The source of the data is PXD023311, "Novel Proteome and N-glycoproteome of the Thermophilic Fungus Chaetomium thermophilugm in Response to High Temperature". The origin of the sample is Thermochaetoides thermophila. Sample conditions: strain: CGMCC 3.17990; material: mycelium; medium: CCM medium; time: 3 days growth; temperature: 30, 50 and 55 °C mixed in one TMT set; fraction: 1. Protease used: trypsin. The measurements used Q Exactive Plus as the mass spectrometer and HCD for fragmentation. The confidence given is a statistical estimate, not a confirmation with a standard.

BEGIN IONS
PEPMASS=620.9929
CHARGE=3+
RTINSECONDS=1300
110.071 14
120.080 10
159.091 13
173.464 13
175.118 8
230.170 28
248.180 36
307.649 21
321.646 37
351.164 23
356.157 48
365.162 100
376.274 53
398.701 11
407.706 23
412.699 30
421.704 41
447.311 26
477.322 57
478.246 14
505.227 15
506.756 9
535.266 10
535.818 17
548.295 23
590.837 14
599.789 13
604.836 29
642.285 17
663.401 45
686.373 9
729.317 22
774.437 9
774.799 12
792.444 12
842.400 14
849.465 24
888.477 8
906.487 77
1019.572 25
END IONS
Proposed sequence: [+229.1629]-C[+57.0215]DHSLLGGEWTK[+229.1629] (99%)
PTMs: a TMT 6/10/11-plex tag on the N-terminus, carbamidomethylation on C1 and a TMT 6/10/11-plex tag on K12
Bonds covered: 10 of 11
Protein match: Uncharacterized protein (CTHT_0043070, G0SAQ0)
Observed mass: 1859.957 Da
Order not fixed by the main ion series: C1-D2
Peak identities: 376.274 = y1 | 477.322 = y2 | 663.401 = y3 | 792.444 = y4 | 849.465 = y5 | 906.487 = y6 | 1019.572 = y7 | 505.227 = b2 | 642.285 = b3 | 321.646 = b3(2+) | 729.317 = b4 | 365.162 = b4(2+) | 842.400 = b5 | 421.704 = b5(2+) | 478.246 = b6(2+) | 506.756 = b7(2+) | 535.266 = b8(2+) | 599.789 = b9(2+) | 774.437 = y4-18 | 888.477 = y6-18 | 356.157 = b4-18(2+) | 412.699 = b5-18(2+) | 110.071 = imm(H) | 159.091 = imm(W) | 230.170 = intact tag